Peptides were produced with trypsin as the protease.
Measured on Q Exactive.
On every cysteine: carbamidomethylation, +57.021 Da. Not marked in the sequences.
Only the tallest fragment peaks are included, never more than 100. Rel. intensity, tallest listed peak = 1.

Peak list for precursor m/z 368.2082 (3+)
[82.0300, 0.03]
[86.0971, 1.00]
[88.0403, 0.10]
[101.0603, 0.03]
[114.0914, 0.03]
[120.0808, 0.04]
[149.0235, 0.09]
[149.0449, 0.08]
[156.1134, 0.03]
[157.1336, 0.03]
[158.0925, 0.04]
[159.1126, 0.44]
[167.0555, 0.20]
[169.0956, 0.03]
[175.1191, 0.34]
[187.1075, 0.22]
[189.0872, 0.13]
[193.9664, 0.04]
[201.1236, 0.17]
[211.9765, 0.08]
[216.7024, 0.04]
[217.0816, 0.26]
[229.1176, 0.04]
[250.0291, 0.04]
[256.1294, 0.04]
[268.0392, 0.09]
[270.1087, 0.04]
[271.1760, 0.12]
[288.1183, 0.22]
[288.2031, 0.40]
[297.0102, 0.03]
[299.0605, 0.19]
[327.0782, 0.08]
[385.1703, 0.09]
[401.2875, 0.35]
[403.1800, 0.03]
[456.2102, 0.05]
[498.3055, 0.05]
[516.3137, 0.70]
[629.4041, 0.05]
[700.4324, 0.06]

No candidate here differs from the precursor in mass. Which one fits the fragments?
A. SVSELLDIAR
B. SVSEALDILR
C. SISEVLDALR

The answer is B.

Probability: 99%
Fragment annotation: 86.0971 imm(L/I); 88.0403 imm(D); 158.0925 y1-NH3; 159.1126 a2; 169.0956 b2-H2O; 175.1191 y1; 187.1075 b2; 189.0872 internal SE-CO; 201.1236 internal LD-CO; 217.0816 internal SE; 229.1176 internal LD; 256.1294 b3-H2O; 270.1087 internal SEA-H2O; 271.1760 y2-NH3; 288.1183 internal SEA; 288.2031 y2; 385.1703 b4-H2O; 401.2875 y3; 403.1800 b4; 456.2102 b5-H2O; 498.3055 y4-H2O; 516.3137 y4; 629.4041 y5; 700.4324 y6